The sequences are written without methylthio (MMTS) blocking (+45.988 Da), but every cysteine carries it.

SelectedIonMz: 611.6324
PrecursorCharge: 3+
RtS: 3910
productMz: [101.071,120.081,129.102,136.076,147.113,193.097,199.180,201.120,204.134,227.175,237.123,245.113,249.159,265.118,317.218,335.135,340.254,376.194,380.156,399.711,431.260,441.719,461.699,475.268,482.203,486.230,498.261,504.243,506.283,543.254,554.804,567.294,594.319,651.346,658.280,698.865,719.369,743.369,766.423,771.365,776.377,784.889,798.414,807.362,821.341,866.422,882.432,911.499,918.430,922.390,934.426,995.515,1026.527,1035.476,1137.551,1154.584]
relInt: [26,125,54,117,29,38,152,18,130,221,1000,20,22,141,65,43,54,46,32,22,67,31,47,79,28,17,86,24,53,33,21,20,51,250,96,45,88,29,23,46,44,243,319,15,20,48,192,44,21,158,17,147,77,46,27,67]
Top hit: SYADNKQDIFGYNIGK (firm)
Mods: none
Elemental formula: C82H121N21O27
Theoretical neutral mass: 1831.8741 Da
Explained intensity: 38%
Observed mass: 1831.875 Da
Peak assignments:
y1	147.113
y2	204.134
y3	317.218
y4	431.260
y5	594.319
y6	651.346
y7	798.414
y7^2	399.711
y8	911.499
y9	1026.527
y10	1154.584
y12^2	698.865
b7	807.362
b8	922.390
b8^2	461.699
b9	1035.476
y1-H2O	129.102
y10-NH3	1137.551
int. GYN	335.135
int. FGYN	482.203
int. DNKQ	486.230
int. QDIF	504.243
immonium Q	101.071
immonium F	120.081
immonium Y	136.076

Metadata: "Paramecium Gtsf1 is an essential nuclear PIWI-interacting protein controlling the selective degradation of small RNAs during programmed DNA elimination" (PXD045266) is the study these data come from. Derived from Paramecium triaurelia. Experimental condition: strain: 51; material: whole cells; time: about 1.5 h before onset of autogamy; extract: anti-FLAG immunoprecipitation. Protein cleavage by trypsin. Note that the instrument was LTQ Orbitrap Elite.